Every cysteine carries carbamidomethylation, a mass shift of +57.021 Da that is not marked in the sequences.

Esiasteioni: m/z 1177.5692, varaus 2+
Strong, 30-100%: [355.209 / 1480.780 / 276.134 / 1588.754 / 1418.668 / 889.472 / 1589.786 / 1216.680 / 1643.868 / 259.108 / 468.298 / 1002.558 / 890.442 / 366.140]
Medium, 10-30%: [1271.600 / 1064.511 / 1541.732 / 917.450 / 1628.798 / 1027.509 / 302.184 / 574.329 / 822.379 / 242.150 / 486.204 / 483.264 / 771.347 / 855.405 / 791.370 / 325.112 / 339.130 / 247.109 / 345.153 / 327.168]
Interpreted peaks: y5 (574.329); y8 (889.472); y9 (1002.558); y11 (1216.680); y13 (1480.780); y14 (1643.868)
Peptide call: SDDVFM[Oxidation]YYTTLITDVLQTGR
ID confidence: 90%
Elemental formula: C104H160N24O36S
Calculated monoisotopic mass: 2353.1148 Da
Precursor error: +3.9 ppm
Bond coverage: 6 of 19
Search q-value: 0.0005
Protein match: Complement C4-B isoform X1 (c4, F1Q4X5)
Organism: Danio rerio
Order not fixed by the main ion series: S1-M6, Y8-T9, T10-L11, T13-V15, L16-R20

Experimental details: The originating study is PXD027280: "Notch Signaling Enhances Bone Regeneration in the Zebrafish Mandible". Species sampled: Danio rerio. Sample details: material: regenerating mandible tissue. Protease for the digest: trypsin. Measurements were performed with Q Exactive HF as the instrument. Where isotope peaks gave a fragment's charge, it was converted to its singly charged m/z.